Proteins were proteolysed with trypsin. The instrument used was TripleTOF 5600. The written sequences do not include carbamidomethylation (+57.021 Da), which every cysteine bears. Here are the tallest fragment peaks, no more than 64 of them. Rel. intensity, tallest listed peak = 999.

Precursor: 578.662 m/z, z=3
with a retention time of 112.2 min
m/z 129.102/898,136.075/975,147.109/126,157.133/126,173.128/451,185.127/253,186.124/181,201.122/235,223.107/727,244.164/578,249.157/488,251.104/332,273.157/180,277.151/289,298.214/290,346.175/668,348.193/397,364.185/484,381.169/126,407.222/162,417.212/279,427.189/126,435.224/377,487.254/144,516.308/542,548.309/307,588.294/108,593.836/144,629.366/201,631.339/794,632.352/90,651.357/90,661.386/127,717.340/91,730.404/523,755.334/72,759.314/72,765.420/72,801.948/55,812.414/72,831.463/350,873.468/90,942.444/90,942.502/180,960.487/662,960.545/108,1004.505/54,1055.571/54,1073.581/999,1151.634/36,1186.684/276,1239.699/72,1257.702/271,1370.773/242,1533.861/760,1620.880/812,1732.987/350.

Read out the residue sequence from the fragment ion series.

The precursor at m/z 578.662 with charge 3+ has a neutral mass of 1732.964 Da.

Reading the y ions from the C-terminus, with water plus a proton (19.018) as the start:
y2 244.164: +225.146 = a gap that may be K + P (this step gives no order)
y? 516.308: +272.144 = unidentified residues
y? 631.339: +115.031 = D
y? 730.404: +99.065 = V
y? 831.463: +101.059 = T
y? 960.487: +129.024 = E
y? 1073.581: +113.094 = L/I
y? 1186.684: +113.103 = L/I
y? 1257.702: +71.018 = A
y? 1370.773: +113.071 = L/I
y? 1620.880: +250.107 = a gap that may be S + Y (this step gives no order)
Going from the last y ion to the whole peptide (MH+): 113.09 = L/I

From a start of one proton (1.007), the b ions read from the N-terminal end:
b2 201.122: +200.115 = a gap that may be L/I + S, or T + V (this step gives no order)
b3 364.185: +163.063 = Y
b5 548.309: +184.124 = a gap that may be A + L/I (this step gives no order)
b6 661.386: +113.077 = L/I

Joining the ladders at b 201.122 and y 1620.880: 87.02 = S

Combined: LSYLALLETVD[272.144 Da][225.146 Da]. These steps give only the mass of each gap. I and L are not distinguished.

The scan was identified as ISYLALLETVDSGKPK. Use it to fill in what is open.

272.144 = SGK (calculated 272.148)
225.146 = PK (calculated 225.148)
The whole peptide comes to 1732.961 Da, against 1732.964 measured.

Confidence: 0.99
Assigned peaks:
- 129.102: y_1-H2O
- 136.075: imm. Y
- 157.133: int. LA-CO
- 173.128: a_2
- 185.127: int. LA
- 186.124: int. GK
- 201.122: b_2
- 223.107: int. SY-CO
- 244.164: y_2
- 249.157: int. YL-CO
- 251.104: int. SY
- 273.157: int. SGK
- 277.151: int. YL
- 298.214: int. LAL
- 346.175: b_3-H2O
- 348.193: int. YLA
- 364.185: b_3
- 407.222: y_8-H2O^2
- 435.224: int. SYLA
- 516.308: y_5
- 548.309: b_5
- 593.836: y_11^2
- 629.366: y_12^2
- 631.339: y_6
- 661.386: b_6
- 730.404: y_7
- 801.948: y_15-H2O^2
- 831.463: y_8
- 942.502: y_9-H2O
- 960.487: y_9
- 1055.571: y_10-H2O
- 1073.581: y_10
- 1186.684: y_11
- 1239.699: y_12-H2O
- 1257.702: y_12
- 1370.773: y_13
- 1533.861: y_14
- 1620.880: y_15